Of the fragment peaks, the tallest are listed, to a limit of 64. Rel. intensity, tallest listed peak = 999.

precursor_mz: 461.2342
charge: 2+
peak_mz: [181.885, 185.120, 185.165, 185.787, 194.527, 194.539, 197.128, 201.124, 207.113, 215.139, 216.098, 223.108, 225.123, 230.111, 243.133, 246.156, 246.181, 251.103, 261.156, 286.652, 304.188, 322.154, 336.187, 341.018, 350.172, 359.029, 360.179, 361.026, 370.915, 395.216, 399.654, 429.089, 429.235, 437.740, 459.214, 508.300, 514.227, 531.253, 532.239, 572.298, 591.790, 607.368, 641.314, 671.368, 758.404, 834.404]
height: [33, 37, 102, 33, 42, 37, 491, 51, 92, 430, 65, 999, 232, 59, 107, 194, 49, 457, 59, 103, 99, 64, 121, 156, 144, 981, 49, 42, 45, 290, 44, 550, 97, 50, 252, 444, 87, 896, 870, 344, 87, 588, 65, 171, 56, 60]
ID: SYVIHM[+15.9949]R 0.99
PTMs: oxidation on M6; Calculated mass: 920.4538 Da; Precursor mass error: +0.0 ppm; Intensity explained: 40%; Backbone bonds with an ion: 4 of 6; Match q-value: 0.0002; Taxon: Saccharomyces cerevisiae; Observed mass: 920.454 Da; Residues the ladder does not order: S1-Y2, M6-R7
Marked peaks: a2 223.108 | y5-64 607.368 | b2 251.103 | y4-64 508.300 | y4 572.298 | y3-64 395.216 | y3 459.214 | y5 671.368 | b3 350.172 | y5^2 336.187 | y4^2 286.652 | y5-64^2 304.188 | precursor-64^2 429.235 | y2 322.154

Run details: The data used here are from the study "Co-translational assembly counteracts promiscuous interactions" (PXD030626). Sample: Saccharomyces cerevisiae. Sample conditions: material: affinity pull-down eluate. Protein cleavage by trypsin. Source instrument: Orbitrap Fusion Lumos. The software merged each recognised isotope cluster into one peak at charge 1.